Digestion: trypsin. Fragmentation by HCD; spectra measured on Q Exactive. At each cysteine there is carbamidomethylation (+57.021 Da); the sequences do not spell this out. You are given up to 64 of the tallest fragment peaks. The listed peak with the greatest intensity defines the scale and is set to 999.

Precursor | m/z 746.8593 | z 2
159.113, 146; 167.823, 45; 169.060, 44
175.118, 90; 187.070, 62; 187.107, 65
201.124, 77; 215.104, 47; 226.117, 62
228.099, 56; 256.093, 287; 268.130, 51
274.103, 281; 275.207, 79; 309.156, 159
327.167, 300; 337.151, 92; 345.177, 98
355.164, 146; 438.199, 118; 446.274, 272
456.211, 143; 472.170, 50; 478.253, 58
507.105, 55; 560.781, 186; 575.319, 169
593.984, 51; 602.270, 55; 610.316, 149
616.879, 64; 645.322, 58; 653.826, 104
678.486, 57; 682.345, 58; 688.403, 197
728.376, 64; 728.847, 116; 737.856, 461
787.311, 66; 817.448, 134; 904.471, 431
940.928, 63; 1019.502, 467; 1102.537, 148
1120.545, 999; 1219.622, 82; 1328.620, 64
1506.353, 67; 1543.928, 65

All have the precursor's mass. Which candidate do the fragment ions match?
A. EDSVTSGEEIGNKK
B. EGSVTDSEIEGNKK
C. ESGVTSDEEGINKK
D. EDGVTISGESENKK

Answer: B, EGSVTDSEIEGNKK. The b and y ions that match come to 5 for A, 15 for B, 10 for C and 2 for D.

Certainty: almost certain, 99%
Fragment annotation:
m/z 159.113: internal-SV-28
m/z 169.060: b2-18
m/z 187.070: b2
m/z 187.107: internal-SV
m/z 201.124: internal-VT
m/z 256.093: b3-18
m/z 274.103: b3
m/z 275.207: y2
m/z 345.177: internal-GSVT
m/z 355.164: b4-18
m/z 446.274: y4
m/z 456.211: b5-18
m/z 560.781: y10(2+)
m/z 575.319: y5
m/z 610.316: y11(2+)
m/z 645.322: y12-17(2+)
m/z 653.826: y12(2+)
m/z 682.345: y13(2+)
m/z 688.403: y6
m/z 737.856: prec-18(2+)
m/z 787.311: b8-18
m/z 817.448: y7
m/z 904.471: y8
m/z 1019.502: y9
m/z 1102.537: y10-18
m/z 1120.545: y10
m/z 1219.622: y11
m/z 1328.620: b13-18